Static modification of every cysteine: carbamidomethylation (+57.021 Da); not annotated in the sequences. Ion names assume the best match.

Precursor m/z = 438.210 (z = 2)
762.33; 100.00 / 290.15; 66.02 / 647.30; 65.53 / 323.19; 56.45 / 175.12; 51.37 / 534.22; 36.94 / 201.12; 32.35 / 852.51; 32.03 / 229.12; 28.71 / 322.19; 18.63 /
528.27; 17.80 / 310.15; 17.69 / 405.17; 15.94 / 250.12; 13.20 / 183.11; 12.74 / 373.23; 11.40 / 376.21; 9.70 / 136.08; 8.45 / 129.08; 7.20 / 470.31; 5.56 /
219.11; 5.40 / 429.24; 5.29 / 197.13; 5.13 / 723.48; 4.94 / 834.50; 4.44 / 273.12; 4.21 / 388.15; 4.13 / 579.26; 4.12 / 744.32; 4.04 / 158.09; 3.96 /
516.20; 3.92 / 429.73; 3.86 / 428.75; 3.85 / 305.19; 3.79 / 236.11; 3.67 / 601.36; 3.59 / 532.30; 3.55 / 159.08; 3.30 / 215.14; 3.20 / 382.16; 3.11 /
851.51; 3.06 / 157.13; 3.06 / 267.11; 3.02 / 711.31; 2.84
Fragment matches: 175.12 y1 +R, 290.15 y2 +D, 405.17 y3 +D, 534.22 y4 +E, 647.30 y5 +I, 762.33 y6 +D, 229.12 b2 +ID, 158.09 y1-NH3, 273.12 y2-NH3, 388.15 y3-NH3, 516.20 y4-H2O, 744.32 y6-H2O, 201.12 a2
Proposed peptide: IDIEDDR (confidence 99%)
Modifications: none
Chemical formula: C35H58N10O16
Calculated monoisotopic mass: 874.4032 Da
Bonds covered: 6 of 6
Source protein: MIP18 family-like domain-containing protein (BruAb1_0944, Q57DH6)
Protein positions: 71-77
Taxon: Brucella abortus
Neutral mass: 874.405 Da

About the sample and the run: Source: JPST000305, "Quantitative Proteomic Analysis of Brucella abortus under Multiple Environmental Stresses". The material is from Brucella abortus. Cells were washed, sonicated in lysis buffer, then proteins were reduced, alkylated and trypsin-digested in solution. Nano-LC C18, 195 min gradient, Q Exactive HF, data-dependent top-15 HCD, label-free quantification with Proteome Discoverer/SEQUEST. Sample conditions: strain: 104-M; material: cells. Enzyme used for proteolysis: trypsin.